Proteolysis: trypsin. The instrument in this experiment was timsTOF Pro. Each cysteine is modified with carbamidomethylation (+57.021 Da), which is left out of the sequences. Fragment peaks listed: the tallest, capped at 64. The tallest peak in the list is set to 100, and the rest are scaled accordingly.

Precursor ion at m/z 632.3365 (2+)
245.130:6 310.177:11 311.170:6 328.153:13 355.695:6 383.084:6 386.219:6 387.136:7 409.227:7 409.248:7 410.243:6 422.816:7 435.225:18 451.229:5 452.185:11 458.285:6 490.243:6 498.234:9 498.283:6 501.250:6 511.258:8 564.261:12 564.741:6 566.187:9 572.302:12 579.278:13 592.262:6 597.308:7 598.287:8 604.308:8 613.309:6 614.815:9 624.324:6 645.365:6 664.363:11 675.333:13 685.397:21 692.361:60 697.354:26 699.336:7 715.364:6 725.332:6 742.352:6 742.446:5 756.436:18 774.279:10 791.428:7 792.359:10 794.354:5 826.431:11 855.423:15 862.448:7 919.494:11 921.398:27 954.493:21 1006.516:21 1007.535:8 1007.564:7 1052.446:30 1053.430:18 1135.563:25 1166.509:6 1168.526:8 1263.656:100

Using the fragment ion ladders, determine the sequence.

From precursor m/z 632.3365 and charge 2+, the neutral mass comes to 1262.658 Da.

For the y series, read from the C-terminus and start from water plus a proton (19.018):
y2 310.177: +291.159 = a gap, perhaps K + Y
y3 409.248: +99.071 = V
y4 572.302: +163.054 = Y
y5 685.397: +113.095 = L/I
y6 756.436: +71.039 = A
y7 919.494: +163.058 = Y
y8 1006.516: +87.022 = S
y9 1135.563: +129.047 = E
Interval from the last y ion to the full peptide (MH+): 128.10 = K

Reading from the N-terminal end, the b series starts at a proton (1.007):
b 579.278: +578.271 = a gap that this step does not resolve
b 692.361: +113.083 = L/I
b 855.423: +163.062 = Y
b 954.493: +99.070 = V
The last b ion falls 291.16 short of MH+ minus water, which corresponds to a gap, perhaps K + Y

Together the steps give KESYALYV<gap 291.159>, with each open stretch written as its mass. Read L as L or I.

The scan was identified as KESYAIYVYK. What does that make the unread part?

Gap 291.159 -> YK (291.158)
The peptide's calculated mass is 1262.655 Da.

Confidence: high
Fragment ions:
y_2	310.177
y_3	409.248
y_4	572.302
y_5	685.397
y_6	756.436
y_7	919.494
y_8	1006.516
y_9	1135.563
b_5	579.278
b_6	692.361
b_7	855.423
b_8	954.493
b_3-NH3	328.153
b_6-NH3	675.333
a_6	664.363
prec	1263.656
int SYAI	435.225
int YAIY	511.258